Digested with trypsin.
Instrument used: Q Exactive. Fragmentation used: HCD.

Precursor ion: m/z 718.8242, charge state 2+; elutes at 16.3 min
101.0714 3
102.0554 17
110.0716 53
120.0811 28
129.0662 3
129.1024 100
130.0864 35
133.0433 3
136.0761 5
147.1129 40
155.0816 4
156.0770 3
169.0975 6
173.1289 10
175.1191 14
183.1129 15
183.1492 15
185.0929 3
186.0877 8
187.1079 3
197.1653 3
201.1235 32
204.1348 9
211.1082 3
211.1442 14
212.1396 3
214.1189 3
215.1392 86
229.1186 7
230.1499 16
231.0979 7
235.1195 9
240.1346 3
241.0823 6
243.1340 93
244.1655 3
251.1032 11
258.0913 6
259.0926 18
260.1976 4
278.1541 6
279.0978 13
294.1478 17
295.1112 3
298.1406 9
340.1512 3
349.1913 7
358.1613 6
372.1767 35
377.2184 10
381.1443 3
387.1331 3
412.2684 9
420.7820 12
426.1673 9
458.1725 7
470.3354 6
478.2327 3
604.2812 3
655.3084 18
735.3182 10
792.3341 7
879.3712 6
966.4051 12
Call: IEEVSSGPGCEAMK (prob. 0.99)
Calculated mass: 1435.6323 Da; Mass error: +1.1 ppm; Explained intensity: 52%; Backbone bonds with an ion: 10 of 13; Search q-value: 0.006; Observed mass: 1435.634 Da; Order taken from the database: I1-E2, P8-C10
Fragment assignments: 147.1129 y1; 278.1541 y2; 349.1913 y3; 478.2327 y4; 735.3182 y7; 792.3341 y8; 879.3712 y9; 966.4051 y10; 243.1340 b2; 372.1767 b3; 129.1024 y1-18; 130.0864 y1-17; 215.1392 a2; 258.0913 internal-PGC; 340.1512 internal-EEV-18; 358.1613 internal-EEV; 387.1331 internal-PGCE; 458.1725 internal-PGCEA; 102.0554 Imm-E